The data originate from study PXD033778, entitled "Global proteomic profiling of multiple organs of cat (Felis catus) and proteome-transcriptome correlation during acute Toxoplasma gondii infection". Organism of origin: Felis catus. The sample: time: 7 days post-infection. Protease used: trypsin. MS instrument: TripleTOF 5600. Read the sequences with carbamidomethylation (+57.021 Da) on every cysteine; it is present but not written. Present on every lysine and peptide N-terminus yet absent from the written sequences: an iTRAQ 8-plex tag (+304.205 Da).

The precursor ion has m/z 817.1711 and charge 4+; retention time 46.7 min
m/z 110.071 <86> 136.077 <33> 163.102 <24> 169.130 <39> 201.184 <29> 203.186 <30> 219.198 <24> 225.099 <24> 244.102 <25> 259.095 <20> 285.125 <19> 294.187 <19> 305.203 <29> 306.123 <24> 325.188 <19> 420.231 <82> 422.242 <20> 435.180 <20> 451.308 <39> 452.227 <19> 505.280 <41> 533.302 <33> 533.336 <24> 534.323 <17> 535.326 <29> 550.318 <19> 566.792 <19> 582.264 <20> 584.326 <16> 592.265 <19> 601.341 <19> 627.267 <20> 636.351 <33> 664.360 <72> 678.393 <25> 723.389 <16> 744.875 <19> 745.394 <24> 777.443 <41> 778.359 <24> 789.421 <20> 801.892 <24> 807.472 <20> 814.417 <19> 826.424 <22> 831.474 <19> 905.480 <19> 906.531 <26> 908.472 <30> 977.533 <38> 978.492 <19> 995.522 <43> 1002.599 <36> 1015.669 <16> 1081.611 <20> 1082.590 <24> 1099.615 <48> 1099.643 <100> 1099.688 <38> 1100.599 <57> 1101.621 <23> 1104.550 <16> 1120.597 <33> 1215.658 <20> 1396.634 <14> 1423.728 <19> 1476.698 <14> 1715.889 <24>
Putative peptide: DLMLMSHLQDNIQHADPPVQILYNR (almost certain)
Modifications: only the fixed ones
Precursor mass error: -4.2 ppm
Cleavages seen: 12 of 24
Protein match: Eukaryotic translation initiation factor 3 subunit C (LOC101090225, A0ABI7ZZD1)
Labelled peaks:
452.227: y3
678.393: y5
1099.615: y9
550.318: y9++
1423.728: y24++
664.360: b3
777.443: b4
908.472: b5
995.522: b6
566.792: b7++
744.875: b10++
801.892: b11++
1715.889: b12
789.421: y6-NH3
1082.590: y9-NH3
325.188: PVQ internal
422.242: PPVQ internal
535.326: PPVQI internal
110.071: imm. H
136.077: imm. Y